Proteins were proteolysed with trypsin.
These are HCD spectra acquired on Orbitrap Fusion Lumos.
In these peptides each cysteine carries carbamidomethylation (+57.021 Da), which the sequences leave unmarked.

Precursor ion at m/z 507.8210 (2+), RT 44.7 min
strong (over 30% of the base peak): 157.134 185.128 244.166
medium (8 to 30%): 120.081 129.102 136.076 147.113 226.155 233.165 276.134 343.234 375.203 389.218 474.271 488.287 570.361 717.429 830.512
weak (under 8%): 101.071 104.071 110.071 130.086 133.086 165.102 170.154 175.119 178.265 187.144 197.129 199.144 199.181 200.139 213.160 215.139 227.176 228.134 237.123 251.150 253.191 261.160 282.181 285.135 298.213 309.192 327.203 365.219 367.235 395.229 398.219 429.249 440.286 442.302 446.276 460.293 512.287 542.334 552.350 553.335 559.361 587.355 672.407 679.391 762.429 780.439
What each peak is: 101.07 imm. Q; 120.08 imm. F; 129.10 y1-H2O; 130.09 y1-NH3; 147.11 y1; 157.13 a2; 185.13 b2; 197.13 VP internal; 199.14 VV internal; 199.18 LL-CO internal; 200.14 QV-CO internal; 226.16 y2-H2O; 227.18 LL internal; 228.13 QV internal; 233.17 LF-CO internal; 244.17 y2; 261.16 LF internal; 276.13 FQ internal; 298.21 b3; 327.20 QVV internal; 343.23 y3; 375.20 FQV internal; 389.22 LFQ internal; 442.30 y4; 474.27 FQVV internal; 488.29 LFQV internal; 553.34 y5-NH3; 570.36 y5; 672.41 b6; 717.43 y6; 830.51 y7
Candidate sequences:
1) ALLFQVVPK [99%]
Calculated monoisotopic mass: 1013.6274 Da
Error: +0.1 ppm
Matched intensity: 83%
Bonds covered: 7 of 8
Precursor neutral mass: 1013.627 Da